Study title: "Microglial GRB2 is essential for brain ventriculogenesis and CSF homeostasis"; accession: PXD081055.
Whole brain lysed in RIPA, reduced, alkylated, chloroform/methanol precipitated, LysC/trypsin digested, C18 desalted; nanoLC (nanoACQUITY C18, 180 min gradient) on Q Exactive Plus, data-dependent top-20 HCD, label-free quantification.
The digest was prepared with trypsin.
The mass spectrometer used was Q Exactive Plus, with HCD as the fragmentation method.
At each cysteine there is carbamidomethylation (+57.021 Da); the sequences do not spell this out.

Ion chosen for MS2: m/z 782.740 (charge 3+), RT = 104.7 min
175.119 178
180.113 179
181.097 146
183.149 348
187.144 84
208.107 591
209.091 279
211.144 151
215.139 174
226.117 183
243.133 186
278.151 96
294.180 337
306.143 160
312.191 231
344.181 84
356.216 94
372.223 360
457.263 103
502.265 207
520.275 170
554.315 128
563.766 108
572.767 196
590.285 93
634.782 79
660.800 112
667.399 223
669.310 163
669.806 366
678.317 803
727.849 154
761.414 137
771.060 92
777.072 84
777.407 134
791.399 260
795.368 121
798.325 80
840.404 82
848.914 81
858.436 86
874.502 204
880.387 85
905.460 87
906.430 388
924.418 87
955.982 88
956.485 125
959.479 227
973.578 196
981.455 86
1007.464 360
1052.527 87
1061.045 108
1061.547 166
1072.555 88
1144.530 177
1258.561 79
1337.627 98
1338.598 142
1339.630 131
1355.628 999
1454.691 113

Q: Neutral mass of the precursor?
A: Subtract 1.00728 from the m/z and multiply the result by 3: 2345.198 Da.

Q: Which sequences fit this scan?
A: QPPLTLELVPNHTDSLNSSQR, probability 99%

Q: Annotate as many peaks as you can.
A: 175.119: y1 | 791.399: y7 | 906.430: y8 | 1007.464: y9 | 1144.530: y10 | 572.767: y10(2+) | 1258.561: y11 | 1355.628: y12 | 678.317: y12(2+) | 1454.691: y13 | 727.849: y13(2+) | 848.914: y15(2+) | 905.460: y16(2+) | 955.982: y17(2+) | 1061.045: y19(2+) | 226.117: b2 | 563.766: y10-18(2+) | 1337.627: y12-18 | 1338.598: y12-17 | 669.310: y12-18(2+) | 669.806: y12-17(2+) | 840.404: y15-17(2+) | 1052.527: y19-17(2+) | 208.107: b2-18 | 209.091: b2-17 | 306.143: b3-17 | 520.275: b5-17 | 761.414: b7-18 | 874.502: b8-18 | 973.578: b9-18 | 777.072: precursor-17(3+) | 183.149: PL-28 internal | 187.144: LT-28 internal | 211.144: PL internal | 215.139: LT internal | 243.133: LE internal | 294.180: PLT-18 internal | 312.191: PLT internal | 344.181: TLE internal | 356.216: LEL internal | 457.263: LTLE internal | 554.315: PLTLE internal | 667.399: PLTLEL internal | 777.407: precursor-17(3+) iso1 | 956.485: y17(2+) iso1 | 1061.547: y19(2+) iso1

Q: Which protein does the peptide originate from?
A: Ral GTPase-activating protein subunit beta (Ralgapb, Q8BQZ4), residues 1288 to 1308.

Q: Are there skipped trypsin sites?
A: Missed sites: 0.

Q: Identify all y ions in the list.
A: y1, y7, y8, y9, y10, y11, y12, y13, y15, y16, y17 and y19.

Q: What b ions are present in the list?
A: b2.